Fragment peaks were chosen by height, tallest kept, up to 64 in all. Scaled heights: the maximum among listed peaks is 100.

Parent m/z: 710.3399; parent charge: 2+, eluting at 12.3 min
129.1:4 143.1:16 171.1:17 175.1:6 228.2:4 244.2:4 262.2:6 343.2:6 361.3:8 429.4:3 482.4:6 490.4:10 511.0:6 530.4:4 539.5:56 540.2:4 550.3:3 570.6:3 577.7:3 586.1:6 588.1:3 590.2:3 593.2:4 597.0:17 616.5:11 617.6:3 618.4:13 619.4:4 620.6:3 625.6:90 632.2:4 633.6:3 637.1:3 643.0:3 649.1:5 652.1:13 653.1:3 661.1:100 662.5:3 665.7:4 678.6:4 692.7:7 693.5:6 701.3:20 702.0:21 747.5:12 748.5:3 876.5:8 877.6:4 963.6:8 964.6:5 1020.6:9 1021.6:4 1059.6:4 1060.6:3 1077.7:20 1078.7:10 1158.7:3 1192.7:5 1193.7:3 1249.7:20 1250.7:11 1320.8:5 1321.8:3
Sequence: VAGDGGSEEKEVSR
Confidence: 99%
Elemental formula: C56H94N18O25
Monoisotopic mass: 1418.6638 Da
Error: +1.1 ppm
Intensity explained: 83%
Bond coverage: 13 of 13
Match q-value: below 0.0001
From protein: Uncharacterized protein (TGME49_235730, A0A125YQF4)
Location: 244-257
Taxon: Toxoplasma gondii
Fragment ions:
a2 143.1
b2 171.1
y1 175.1
b3 228.2
y2-H2O 244.2
y2 262.2
b4 343.2
y3 361.3
a6 429.4
y8(2+) 482.4
y4 490.4
y9(2+) 511.0
y10(2+) 539.5
y11(2+) 597.0
y12-H2O(2+) 616.5
y5 618.4
y5 iso1 619.4
y12(2+) 625.6
y13-H2O(2+) 652.1
y13(2+) 661.1
parent-H2O(2+) 701.3
y6 747.5
y6 iso1 748.5
y7 876.5
y7 iso1 877.6
y8 963.6
y8 iso1 964.6
y9 1020.6
y9 iso1 1021.6
y10 1077.7
y10 iso1 1078.7
b12 1158.7
y11 1192.7
y11 iso1 1193.7
y12 1249.7
y12 iso1 1250.7
y13 1320.8
y13 iso1 1321.8

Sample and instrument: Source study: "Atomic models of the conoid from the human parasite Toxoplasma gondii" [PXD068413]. In terms of species, the sample is from Toxoplasma gondii. Isolated conoid preparation run on 12% Bis-Tris SDS-PAGE, lanes cut into three sections and pooled, in-gel trypsin digestion; 2 h gradient on C18 CSH nanocolumn, Orbitrap Eclipse OT-IT-HCD. The peptides come from proteins digested with trypsin. The instrument in this experiment was Orbitrap Eclipse. Low-resolution MS/MS; allow 0.5 m/z on fragment masses.